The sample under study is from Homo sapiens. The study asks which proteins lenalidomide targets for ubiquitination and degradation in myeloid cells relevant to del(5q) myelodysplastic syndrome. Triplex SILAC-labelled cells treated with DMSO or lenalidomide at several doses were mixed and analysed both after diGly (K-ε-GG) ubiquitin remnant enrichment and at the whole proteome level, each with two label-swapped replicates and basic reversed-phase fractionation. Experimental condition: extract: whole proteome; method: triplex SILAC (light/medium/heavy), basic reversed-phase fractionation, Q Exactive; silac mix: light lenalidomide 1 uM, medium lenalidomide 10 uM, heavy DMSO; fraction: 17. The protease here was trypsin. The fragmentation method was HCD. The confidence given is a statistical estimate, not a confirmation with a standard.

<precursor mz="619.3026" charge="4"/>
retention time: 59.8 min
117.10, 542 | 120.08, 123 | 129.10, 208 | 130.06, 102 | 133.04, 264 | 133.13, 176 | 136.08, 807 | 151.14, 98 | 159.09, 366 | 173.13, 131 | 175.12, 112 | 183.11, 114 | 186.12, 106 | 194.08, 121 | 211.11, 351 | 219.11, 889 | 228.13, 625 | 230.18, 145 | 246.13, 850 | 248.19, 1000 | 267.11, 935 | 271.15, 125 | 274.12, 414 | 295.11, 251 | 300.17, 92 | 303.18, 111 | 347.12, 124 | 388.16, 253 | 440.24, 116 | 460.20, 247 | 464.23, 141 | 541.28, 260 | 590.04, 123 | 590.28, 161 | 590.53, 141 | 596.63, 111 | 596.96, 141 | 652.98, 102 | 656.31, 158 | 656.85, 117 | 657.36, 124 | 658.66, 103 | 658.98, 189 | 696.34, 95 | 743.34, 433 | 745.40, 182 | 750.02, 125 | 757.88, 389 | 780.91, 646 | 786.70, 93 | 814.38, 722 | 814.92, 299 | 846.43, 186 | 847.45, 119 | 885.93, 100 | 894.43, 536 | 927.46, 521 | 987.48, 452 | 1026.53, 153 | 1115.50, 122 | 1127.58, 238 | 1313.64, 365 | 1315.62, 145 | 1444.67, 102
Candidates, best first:
1. VQC[Carbamidomethyl]LWC[Carbamidomethyl]LSDGKTVLASDTHQR: confident
Modified residues: carbamidomethylation on C3 and carbamidomethylation on C6 | Elemental formula: C104H168N32O34S2 | Error: -1.2 ppm | Intensity explained: 41% | Observed mass: 2473.181 Da | Stretches of unproven order: V1-Q2, C6-L7, S8-D9, G10-K11
Annotated peaks:
175.12 → y1
303.18 → y2
440.24 → y3
541.28 → y4
271.15 → y4++
656.31 → y5
743.34 → y6
814.38 → y7
927.46 → y8
464.23 → y8++
1026.53 → y9
1127.58 → y10
656.85 → y12++
757.88 → y14++
894.43 → y16++
596.63 → y16+++
987.48 → y17++
658.66 → y17+++
696.34 → y18+++
228.13 → b2
388.16 → b3
885.93 → y16-NH3++
211.11 → b2-NH3
460.20 → int(C[Carbamidomethyl]LW)
133.04 → imm(C(cam))
159.09 → imm(W)
596.96 → y16+++ 13C